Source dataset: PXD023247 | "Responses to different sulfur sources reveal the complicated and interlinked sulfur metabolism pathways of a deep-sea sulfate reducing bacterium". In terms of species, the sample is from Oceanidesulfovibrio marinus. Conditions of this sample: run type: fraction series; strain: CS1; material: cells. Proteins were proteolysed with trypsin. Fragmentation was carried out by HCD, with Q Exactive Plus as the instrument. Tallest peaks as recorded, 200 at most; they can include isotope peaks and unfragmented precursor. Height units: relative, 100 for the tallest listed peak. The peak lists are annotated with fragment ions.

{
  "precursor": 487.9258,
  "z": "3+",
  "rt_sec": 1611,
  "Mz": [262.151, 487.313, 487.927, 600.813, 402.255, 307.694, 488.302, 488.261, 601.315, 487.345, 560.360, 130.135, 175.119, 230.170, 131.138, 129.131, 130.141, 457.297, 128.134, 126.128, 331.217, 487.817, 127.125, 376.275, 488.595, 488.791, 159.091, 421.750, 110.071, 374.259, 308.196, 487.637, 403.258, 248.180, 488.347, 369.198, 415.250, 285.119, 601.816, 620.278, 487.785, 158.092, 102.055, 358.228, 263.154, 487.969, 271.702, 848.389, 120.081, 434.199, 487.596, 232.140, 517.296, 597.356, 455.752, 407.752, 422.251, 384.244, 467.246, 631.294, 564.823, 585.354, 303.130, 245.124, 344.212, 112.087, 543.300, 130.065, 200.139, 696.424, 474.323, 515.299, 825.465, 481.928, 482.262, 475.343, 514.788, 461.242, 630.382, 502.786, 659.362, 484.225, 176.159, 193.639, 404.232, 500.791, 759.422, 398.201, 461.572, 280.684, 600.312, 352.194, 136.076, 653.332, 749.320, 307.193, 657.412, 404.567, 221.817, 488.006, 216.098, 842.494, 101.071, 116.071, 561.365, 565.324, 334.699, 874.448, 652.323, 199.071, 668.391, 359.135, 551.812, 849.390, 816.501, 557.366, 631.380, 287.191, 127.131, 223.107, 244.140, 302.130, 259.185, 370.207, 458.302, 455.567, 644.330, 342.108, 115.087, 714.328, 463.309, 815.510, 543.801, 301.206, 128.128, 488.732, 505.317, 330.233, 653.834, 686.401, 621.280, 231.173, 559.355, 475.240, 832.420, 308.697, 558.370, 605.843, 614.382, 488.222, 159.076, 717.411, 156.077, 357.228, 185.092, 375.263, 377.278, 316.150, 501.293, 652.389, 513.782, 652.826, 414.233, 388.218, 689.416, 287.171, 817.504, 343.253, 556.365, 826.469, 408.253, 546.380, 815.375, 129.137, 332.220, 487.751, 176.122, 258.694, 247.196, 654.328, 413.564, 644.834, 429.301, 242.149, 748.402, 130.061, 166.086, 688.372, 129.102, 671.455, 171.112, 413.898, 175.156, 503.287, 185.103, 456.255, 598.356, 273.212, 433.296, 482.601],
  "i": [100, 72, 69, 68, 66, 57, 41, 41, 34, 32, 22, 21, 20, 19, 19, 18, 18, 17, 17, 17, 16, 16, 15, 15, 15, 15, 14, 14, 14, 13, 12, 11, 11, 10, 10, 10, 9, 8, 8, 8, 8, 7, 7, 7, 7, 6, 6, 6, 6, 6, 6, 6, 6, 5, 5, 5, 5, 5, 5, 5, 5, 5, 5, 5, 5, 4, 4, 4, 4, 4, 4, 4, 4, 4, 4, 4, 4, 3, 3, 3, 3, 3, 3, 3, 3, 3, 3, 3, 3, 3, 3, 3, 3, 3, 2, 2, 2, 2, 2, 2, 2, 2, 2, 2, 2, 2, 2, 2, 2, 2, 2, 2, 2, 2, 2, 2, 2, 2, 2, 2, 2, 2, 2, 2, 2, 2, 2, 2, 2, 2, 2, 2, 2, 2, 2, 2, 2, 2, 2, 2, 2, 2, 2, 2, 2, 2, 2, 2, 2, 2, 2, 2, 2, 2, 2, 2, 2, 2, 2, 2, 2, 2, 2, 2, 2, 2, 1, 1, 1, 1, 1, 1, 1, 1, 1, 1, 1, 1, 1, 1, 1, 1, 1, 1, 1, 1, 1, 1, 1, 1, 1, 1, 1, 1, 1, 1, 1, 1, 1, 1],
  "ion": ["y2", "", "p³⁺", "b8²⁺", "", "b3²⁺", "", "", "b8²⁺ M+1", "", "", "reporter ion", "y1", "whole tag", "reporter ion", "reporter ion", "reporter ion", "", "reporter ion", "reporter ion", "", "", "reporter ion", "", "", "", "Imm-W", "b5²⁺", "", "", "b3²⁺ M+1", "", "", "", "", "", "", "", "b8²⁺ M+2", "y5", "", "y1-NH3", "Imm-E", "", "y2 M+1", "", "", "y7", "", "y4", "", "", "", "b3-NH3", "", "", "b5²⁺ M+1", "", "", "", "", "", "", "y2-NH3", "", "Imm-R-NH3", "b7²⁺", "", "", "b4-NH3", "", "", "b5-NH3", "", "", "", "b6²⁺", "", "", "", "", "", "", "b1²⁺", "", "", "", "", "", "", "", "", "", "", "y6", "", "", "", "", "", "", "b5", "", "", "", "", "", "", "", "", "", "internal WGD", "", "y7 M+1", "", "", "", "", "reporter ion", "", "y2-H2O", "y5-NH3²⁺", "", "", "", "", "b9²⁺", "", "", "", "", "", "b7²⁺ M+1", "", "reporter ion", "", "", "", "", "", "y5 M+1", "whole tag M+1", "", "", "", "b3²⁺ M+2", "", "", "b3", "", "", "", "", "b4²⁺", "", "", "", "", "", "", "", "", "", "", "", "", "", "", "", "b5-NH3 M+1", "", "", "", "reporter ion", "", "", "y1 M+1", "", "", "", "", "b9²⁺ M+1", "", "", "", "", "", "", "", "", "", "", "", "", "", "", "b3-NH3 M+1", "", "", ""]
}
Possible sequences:
* [TMT6plex]-RIDVEWGDSR, 0.99
Modified residues: a TMT 6/10/11-plex tag on the N-terminus
Formula: C60[13C]4H101N18[15N]O20
Precursor error: -1.3 ppm
Share of listed intensity explained: 46%
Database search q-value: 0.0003
Protein's organism: Oceanidesulfovibrio marinus
Stretches of unproven order: I2-D3
Likely also present: [TMT6plex]-NLQTM[Oxidation]FDHGR (3+), giving 232.140 y2; 369.198 y3; 457.297 b2; 484.225 y4; 585.354 b3; 631.294 y5; 686.401 b4